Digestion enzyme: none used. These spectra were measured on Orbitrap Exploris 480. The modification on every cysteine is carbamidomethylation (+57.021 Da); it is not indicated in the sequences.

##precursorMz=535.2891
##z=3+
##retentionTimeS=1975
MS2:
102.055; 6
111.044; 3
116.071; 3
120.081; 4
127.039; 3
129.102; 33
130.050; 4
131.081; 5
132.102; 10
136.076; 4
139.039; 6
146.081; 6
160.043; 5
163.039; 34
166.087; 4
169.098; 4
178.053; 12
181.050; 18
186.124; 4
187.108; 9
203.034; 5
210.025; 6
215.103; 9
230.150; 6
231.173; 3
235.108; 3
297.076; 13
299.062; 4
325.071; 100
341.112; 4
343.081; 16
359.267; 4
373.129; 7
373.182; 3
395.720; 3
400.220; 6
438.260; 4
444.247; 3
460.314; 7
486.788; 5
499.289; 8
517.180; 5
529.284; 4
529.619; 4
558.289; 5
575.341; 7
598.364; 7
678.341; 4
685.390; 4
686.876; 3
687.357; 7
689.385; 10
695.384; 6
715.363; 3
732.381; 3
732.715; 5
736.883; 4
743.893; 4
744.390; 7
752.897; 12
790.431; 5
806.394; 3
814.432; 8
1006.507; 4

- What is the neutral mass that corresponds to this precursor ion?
  With 1.00728 as the proton mass, (m/z − 1.00728) × 3 = 1602.845 Da.

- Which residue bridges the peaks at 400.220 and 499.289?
  That is a gap of 99.069, so it matches valine (V) (residue mass 99.068).

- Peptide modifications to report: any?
  Negative.

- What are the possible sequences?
  VDGKVVSETNDTKVL
How sure: high, 99%
Also possible: nothing close

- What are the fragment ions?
  102.06 immonium E, 132.10 y1+, 187.11 a2+, 215.10 b2+, 231.17 y2+, 359.27 y3+, 395.72 y7++, 400.22 b4+, 444.25 internal-DTKV, 460.31 y4+, 499.29 b5+, 529.28 precursor-H2O+++, 529.62 precursor-NH3+++, 575.34 y5+, 678.34 b13-H2O++, 685.39 b7+, 686.88 y13-NH3++, 687.36 b13++, 689.39 y6+, 695.38 y13++, 736.88 b14++, 743.89 y14-H2O++, 744.39 y14-NH3++, 752.90 y14++, 790.43 y7+, 814.43 b8+, 1006.51 y9+

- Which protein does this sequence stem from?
  Keratin, type I cytoskeletal 18 (KRT18, P05783), residues 414 to 428.

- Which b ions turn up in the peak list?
  b2, b4, b5, b7, b8, b13 and b14.

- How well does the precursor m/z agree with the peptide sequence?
  Calculated m/z: 535.2894; error: -0.6 ppm.